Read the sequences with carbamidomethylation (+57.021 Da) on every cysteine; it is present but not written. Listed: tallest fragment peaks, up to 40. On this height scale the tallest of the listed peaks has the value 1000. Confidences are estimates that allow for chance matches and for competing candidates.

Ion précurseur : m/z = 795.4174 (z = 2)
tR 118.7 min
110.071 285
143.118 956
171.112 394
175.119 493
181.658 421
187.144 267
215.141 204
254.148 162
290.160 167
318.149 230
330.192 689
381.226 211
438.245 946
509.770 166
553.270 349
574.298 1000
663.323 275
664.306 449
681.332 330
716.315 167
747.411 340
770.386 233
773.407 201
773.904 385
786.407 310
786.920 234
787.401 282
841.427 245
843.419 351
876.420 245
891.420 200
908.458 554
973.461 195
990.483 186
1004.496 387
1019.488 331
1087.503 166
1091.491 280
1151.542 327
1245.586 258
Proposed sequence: TLLDERDFPASAVR 99%
Modifications: none
Molecular formula: C69H112N20O23
Calculated mass: 1588.8209 Da
Explained intensity: 27%
Backbone bonds with an ion: 7 of 13
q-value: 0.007
Protein's organism: Mycobacterium tuberculosis
Precursor neutral mass: 1588.820 Da
Residues the ladder does not order: T1-L2, L3-D4, R6-D7, P9-S11, A12-V13
What each peak is: 175.119: y1, 747.411: y7, 509.770: y9^2+, 574.298: y10^2+, 215.141: b2, 843.419: b7, 990.483: b8, 1245.586: b11, 973.461: b8-NH3, 187.144: a2, 786.407: precursor-H2O^2+
Probable second peptide in the scan: GLM(ox)TTIHAYTQDQNLQDGPHK/3 at m/z 795.38, with 171.112: b2, 318.149: b3, 381.226: y3, 438.245: y4, 553.270: y5, 681.332: y6, 770.386: b7, 908.458: y8, 1151.542: y10

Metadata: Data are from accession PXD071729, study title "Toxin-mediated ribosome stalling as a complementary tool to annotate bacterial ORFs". Sample origin: Mycobacterium tuberculosis H37Rv. enzyme=trypsin. MS used: Orbitrap Eclipse.